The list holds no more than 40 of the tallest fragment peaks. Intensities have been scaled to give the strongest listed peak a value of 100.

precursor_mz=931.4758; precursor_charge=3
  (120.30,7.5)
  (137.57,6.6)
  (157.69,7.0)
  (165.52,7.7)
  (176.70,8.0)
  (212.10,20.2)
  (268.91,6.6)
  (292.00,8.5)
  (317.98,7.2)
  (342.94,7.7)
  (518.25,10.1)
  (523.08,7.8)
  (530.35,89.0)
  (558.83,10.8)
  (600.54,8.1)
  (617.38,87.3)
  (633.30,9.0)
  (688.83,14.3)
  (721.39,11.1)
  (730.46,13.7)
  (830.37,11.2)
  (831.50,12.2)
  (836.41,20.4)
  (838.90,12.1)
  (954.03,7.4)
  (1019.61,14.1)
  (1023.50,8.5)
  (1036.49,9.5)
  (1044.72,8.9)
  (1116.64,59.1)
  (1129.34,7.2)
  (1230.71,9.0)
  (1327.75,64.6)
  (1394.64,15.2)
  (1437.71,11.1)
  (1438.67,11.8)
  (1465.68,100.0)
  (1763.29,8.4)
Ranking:
  REHANIDAQSGSQAPNPSTTISPGK(+229.16): very strong
Theoretical neutral mass: 2791.4052 Da
Mass error: +0.1 ppm
Intensity explained: 78%
Cleavages seen: 12 of 24
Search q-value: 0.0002
Protein: NAD-dependent protein deacetylase sirtuin-2 (Sirt2, Q8VDQ8)
Residues whose order the peaks leave open: R1-I6, A8-Q9, S10-Q13, S18-T19, P23-K25
Assignments: internal-PN (212.10); b(9)^2 (518.25); y(3) (530.35); y(9)^2 (558.83); y(4) (617.38); b(13)-18^2 (688.83); b(6) (721.39); y(5) (730.46); b(16)-17^2 (830.37); y(6) (831.50); b(7) (836.41); b(16)^2 (838.90); y(8) (1019.61); y(9) (1116.64); y(10) (1230.71); y(11) (1327.75); b(13) (1394.64); b(14) (1465.68)

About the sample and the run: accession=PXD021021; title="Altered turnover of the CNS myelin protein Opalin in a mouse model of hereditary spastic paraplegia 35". Species sampled: Mus musculus. Recorded for this sample: material: brain myelin; mixed conditions: wild type and FA2H knockout at 6, 13 and 17 months. Digestion enzyme: trypsin. Mass spectrometer used: LTQ Orbitrap Velos. Where isotope peaks gave a fragment's charge, it was converted to its singly charged m/z.